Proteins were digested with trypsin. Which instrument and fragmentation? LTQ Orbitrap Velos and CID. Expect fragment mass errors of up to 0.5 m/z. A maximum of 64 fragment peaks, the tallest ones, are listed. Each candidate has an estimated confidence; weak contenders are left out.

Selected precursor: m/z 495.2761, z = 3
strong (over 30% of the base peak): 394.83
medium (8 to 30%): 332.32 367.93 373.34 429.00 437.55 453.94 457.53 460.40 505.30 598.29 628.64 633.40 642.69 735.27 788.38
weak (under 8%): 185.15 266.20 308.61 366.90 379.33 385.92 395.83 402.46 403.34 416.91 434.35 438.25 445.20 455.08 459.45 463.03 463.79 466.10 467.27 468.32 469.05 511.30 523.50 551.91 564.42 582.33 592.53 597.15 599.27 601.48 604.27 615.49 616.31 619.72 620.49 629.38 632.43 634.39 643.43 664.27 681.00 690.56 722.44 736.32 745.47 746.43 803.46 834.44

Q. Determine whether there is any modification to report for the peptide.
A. Yes, the following: a heavy SILAC label on K12 and a heavy SILAC label on R13.

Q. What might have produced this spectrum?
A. QATHDQAVQALK(+8)R(+10) - 0.99

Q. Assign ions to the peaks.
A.
m/z 185.15: y1+
m/z 332.32: b6-H2O++
m/z 367.93: b7-H2O++
m/z 429.00: y11+++
m/z 434.35: y3+
m/z 438.25: b4+
m/z 505.30: y4+
m/z 633.40: y5+
m/z 634.39: y5+ isotope
m/z 642.69: y11++
m/z 735.27: b7-NH3+
m/z 736.32: b7-NH3+ isotope
m/z 803.46: y7+

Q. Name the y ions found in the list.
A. y1, y3, y4, y5, y7 and y11.

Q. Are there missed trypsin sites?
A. None were missed.